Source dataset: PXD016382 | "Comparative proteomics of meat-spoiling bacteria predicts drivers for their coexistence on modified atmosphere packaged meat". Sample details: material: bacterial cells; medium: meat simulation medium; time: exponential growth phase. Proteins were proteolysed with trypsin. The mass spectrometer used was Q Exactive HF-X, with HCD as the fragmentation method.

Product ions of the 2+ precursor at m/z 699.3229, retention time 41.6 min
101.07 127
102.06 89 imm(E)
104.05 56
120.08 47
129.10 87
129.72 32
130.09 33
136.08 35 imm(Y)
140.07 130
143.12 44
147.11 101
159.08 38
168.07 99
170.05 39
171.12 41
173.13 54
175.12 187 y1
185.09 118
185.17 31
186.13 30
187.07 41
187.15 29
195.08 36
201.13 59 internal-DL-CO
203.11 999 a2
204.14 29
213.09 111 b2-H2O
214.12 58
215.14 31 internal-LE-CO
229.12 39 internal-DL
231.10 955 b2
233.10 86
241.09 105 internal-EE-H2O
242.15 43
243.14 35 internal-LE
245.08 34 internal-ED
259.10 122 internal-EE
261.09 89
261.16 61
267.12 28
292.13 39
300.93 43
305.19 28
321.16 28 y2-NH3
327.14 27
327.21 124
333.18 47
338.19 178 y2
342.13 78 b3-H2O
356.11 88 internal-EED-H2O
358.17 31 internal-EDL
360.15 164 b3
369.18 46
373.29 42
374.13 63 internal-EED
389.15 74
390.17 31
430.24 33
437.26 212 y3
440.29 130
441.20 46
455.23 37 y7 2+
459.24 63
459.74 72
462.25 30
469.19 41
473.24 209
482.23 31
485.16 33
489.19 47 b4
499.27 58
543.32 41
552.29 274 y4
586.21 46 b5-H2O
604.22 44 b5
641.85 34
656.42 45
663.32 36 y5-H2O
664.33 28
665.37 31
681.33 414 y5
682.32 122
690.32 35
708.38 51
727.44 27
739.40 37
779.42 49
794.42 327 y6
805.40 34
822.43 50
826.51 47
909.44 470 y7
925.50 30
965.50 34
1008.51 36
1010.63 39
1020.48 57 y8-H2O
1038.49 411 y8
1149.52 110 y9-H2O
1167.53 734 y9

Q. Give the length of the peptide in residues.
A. Peptide length = 11 residues.

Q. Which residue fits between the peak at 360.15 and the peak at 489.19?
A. The gap equals 129.04 and corresponds to glutamate (E), which has a residue mass of 129.04.

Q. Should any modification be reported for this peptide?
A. The answer is no.

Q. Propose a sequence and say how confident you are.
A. TEEEDLEDVYR
Match probability: 90%

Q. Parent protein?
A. Nucleoid occlusion protein (noc, A0A2R8A4P8, Carnobacterium divergens), residues 279 to 289 (other genes whose proteins hold it: 1).

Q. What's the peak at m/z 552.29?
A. The peak at m/z 552.29 is y4: the last 4 residues (DVYR), charge 1+.

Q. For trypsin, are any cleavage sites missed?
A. The peptide contains none.

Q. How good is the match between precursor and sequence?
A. With a calculated m/z of 699.3070, the error comes to +22.8 ppm.